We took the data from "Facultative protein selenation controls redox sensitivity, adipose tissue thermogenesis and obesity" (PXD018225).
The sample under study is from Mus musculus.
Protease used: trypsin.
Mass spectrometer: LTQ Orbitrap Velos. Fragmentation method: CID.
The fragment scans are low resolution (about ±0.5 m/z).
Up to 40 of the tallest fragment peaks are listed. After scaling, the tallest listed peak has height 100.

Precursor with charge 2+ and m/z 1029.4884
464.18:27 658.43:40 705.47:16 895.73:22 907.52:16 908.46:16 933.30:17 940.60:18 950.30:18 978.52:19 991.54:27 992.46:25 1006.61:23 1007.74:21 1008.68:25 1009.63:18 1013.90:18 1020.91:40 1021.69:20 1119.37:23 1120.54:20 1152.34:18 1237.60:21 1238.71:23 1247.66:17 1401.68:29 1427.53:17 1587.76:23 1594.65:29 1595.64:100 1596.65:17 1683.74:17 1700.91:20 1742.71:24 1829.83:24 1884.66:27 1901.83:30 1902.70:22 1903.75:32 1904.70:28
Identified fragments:
- b2, 464.18
- y6, 705.47
- b6, 907.52
- y7, 933.30
- b7, 978.52
- p-18^2+, 1020.91
- y13, 1594.65
- a12, 1683.74
Proposed sequence: [TMT6plex]-SFPAFQAFC[Nethylmaleimide]ETQGDR (90%)
Elemental formula: C89[13C]4H133N22[15N]O28S; Calculated mass: 2056.9516 Da; Precursor error: +5.2 ppm; Intensity explained: 18%; Backbone bonds with an ion: 5 of 14; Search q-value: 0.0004; Protein: Exosome complex component 10 (Exosc10, P56960); Species: Mus musculus; Residues the ladder does not order: S1-F2, P3-Q6, E10-R15